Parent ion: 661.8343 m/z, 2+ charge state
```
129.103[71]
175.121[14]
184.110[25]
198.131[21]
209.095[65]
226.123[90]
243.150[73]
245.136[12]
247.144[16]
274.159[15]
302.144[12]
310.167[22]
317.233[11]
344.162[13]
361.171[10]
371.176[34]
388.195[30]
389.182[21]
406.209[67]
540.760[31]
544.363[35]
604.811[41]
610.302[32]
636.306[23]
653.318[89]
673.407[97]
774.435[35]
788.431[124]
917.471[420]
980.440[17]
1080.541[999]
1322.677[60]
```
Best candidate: NKYEDEINK[Methyl]R, probability 85%
Mods: methylation on K9
Elemental formula: C56H91N17O20
Theoretical neutral mass: 1321.6626 Da
Error: -6.5 ppm
Share of listed intensity explained: 84%
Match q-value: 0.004
Measured neutral mass: 1321.654 Da
Order not shown by the fragments: I7-N8
Identified fragments:
- 175.121: y1+
- 317.233: y2+
- 544.363: y4+
- 673.407: y5+
- 788.431: y6+
- 917.471: y7+
- 1080.541: y8+
- 540.760: y8++
- 604.811: y9++
- 243.150: b2+
- 406.209: b3+
- 226.123: b2-NH3+
- 388.195: b3-H2O+
- 389.182: b3-NH3+
- 653.318: p-NH3++
- 1322.677: p+

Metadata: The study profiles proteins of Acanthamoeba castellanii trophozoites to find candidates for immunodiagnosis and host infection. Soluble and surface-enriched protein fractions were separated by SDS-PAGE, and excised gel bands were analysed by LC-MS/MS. The enzyme used for digestion was trypsin.